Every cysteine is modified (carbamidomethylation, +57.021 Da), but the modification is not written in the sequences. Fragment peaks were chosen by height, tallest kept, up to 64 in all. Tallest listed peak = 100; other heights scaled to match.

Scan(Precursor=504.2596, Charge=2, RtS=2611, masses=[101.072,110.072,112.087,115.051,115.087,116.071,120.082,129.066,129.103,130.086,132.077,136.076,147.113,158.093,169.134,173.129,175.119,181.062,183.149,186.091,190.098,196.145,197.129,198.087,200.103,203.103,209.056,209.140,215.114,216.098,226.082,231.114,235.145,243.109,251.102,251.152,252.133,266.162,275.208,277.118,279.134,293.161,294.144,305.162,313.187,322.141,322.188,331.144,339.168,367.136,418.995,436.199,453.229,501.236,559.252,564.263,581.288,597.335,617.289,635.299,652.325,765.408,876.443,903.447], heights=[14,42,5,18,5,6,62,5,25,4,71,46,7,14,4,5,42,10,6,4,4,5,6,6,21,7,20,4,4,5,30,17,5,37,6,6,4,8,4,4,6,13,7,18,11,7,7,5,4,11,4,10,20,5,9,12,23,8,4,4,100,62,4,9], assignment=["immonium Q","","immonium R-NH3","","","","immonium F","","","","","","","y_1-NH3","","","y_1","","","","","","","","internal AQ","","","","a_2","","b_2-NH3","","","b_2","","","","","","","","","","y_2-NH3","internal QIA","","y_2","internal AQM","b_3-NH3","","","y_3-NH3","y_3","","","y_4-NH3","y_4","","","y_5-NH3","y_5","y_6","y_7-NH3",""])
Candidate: NQIAQMFR
Certainty: high
Alternatives: none
Mods: none | Chemical formula: C43H70N14O12S | Matched intensity: 53% | Bond coverage: 6 of 7 | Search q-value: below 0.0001 | Neutral mass: 1006.505 Da | Residues the ladder does not order: N1-Q2

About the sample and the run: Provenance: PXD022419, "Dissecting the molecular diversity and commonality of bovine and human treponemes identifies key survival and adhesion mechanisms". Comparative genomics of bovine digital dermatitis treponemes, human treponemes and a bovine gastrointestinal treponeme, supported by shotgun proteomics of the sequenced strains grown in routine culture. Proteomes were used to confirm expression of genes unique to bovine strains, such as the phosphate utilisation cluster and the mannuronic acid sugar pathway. Conditions of this sample: material: cell pellet. The enzyme used for digestion was trypsin. Data were collected on Q Exactive.